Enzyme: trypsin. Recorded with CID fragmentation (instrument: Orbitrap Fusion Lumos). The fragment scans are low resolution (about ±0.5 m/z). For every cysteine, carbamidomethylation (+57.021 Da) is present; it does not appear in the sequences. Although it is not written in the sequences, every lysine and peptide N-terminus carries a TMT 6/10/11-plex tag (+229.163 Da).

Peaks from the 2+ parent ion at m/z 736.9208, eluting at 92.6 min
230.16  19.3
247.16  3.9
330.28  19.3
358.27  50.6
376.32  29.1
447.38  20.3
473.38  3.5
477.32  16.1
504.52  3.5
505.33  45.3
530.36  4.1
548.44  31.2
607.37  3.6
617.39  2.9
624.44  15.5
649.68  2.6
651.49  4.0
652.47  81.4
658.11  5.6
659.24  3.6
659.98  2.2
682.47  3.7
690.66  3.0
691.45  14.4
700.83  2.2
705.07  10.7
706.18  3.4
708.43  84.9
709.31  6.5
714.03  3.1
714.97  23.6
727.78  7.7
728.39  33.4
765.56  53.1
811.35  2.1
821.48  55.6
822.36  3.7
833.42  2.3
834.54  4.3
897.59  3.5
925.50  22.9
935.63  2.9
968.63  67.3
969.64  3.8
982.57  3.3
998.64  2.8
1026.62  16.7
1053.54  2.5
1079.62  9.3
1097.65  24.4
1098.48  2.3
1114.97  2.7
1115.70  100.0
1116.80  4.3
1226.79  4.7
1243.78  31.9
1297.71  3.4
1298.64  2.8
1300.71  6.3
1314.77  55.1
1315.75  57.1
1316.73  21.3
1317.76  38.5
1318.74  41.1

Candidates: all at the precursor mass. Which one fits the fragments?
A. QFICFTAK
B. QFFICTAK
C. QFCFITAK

Final answer: B, QFFICTAK. How many b and y ions match? 10 for A, 14 for B and 10 for C.

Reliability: 0.99
Marked peaks:
m/z 1115.70: y7+
m/z 708.43: y4+
m/z 652.47: b3+
m/z 968.63: y6+
m/z 821.48: y5+
m/z 765.56: b4+
m/z 358.27: b1+
m/z 505.33: b2+
m/z 728.39: parent-H2O++
m/z 548.44: y3+
m/z 376.32: y1+
m/z 1097.65: b7+
m/z 925.50: b5+
m/z 447.38: y2+
m/z 330.28: a1+
m/z 1026.62: b6+
m/z 477.32: a2+
m/z 624.44: a3+
m/z 691.45: y4-NH3+
m/z 1079.62: b7-H2O+
m/z 709.31: y4+ 13C
m/z 1116.80: y7+ 13C
m/z 530.36: y3-H2O+
m/z 969.64: y6+ 13C
m/z 822.36: y5+ 13C
m/z 897.59: a5+
m/z 998.64: a6+
m/z 1098.48: b7+ 13C